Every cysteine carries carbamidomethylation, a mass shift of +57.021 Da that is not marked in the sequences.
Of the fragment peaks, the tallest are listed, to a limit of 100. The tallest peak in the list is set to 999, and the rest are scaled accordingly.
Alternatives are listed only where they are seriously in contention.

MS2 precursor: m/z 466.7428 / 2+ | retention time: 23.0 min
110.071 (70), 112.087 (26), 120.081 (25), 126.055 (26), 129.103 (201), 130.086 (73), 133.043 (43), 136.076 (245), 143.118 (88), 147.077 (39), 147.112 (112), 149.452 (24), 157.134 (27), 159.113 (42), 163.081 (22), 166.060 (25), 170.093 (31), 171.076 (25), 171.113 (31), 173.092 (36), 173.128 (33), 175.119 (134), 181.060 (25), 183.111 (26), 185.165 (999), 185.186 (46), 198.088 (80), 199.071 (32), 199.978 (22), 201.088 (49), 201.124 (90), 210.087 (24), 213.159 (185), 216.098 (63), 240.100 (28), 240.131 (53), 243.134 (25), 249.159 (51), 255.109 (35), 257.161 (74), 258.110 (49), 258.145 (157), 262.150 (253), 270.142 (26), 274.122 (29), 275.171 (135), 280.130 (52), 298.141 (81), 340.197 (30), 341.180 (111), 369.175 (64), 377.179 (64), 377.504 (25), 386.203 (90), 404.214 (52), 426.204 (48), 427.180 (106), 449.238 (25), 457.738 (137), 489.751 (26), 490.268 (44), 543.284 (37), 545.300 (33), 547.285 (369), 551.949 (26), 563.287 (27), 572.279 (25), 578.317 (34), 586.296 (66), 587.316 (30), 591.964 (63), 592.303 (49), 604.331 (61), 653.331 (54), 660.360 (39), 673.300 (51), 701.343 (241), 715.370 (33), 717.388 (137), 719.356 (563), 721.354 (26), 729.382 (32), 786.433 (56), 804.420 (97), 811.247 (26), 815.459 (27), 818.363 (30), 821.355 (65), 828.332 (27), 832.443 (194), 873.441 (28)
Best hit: QSGIGLDSR [0.99]
Molecular formula: C37H65N13O15
Mass error: -1.4 ppm
Bonds covered: 8 of 8
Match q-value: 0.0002
Peak annotations: 112.087 is Imm-R-NH3, 175.119 is y1, 198.088 is b2-H2O, 199.071 is b2-NH3, 216.098 is b2, 255.109 is b3-H2O, 258.145 is internal SGI, 262.150 is y2, 369.175 is b4-NH3, 377.179 is y3, 386.203 is b4, 426.204 is b5-NH3, 457.738 is prec-H2O^2+, 490.268 is y4, 547.285 is y5, 653.331 is b7-H2O, 660.360 is y6, 717.388 is y7, 804.420 is y8

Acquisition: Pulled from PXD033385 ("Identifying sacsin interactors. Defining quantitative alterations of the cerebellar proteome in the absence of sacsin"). Species listed for the study: Homo sapiens and Mus musculus. Conditions of this sample: strain: C57BL/6; material: cerebellum; genotype: Sacs knockout; extract: whole tissue lysate (8 M urea); method: Orbitrap Exploris 480. Digested with trypsin. Fragmentation method: HCD.